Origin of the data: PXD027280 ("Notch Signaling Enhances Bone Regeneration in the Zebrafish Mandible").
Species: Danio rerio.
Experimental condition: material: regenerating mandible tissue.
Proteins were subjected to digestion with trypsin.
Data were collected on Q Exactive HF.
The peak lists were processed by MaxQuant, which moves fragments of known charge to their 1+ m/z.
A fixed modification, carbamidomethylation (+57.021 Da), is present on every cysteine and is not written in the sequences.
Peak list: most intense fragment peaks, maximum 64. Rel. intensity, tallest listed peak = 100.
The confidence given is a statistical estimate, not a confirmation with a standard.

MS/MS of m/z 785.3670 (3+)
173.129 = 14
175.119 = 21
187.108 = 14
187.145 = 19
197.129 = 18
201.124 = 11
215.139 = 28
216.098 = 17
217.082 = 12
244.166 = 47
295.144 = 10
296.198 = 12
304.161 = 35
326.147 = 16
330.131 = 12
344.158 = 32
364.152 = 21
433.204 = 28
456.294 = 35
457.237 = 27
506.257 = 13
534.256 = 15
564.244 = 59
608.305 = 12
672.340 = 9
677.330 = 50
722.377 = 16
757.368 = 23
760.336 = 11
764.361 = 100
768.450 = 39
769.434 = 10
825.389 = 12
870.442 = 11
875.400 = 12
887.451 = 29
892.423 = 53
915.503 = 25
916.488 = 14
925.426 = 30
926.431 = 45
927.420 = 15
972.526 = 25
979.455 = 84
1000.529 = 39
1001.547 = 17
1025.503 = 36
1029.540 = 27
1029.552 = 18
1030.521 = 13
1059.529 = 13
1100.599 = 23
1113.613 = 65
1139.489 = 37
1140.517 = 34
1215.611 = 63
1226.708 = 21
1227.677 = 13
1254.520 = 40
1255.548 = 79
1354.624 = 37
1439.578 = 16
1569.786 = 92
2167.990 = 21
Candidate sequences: {"SVLRPSQFGGADCSQSLMEER": "99%"}
Chemical formula: C96H156N30O35S2
Calculated mass: 2353.0791 Da
Error: +0.0 ppm
Intensity explained: 44%
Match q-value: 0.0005
Precursor neutral mass: 2353.079 Da
Order not fixed by the main ion series: S1-V2, L3-R4, P5-F8
Ion assignments: 173.129 int. SL-CO; 175.119 y1; 187.108 b2; 201.124 int. SL; 216.098 int. SQ; 304.161 y2; 433.204 y3; 456.294 b4; 564.244 y4; 608.305 b12++; 677.330 y5; 764.361 y6; 875.400 y7-NH3; 892.423 y7; 915.503 b8; 972.526 b9; 979.455 y8; 1029.552 b10; 1100.599 b11; 1139.489 y9; 1215.611 b12; 1254.520 y10; 1439.578 y13; 2167.990 y19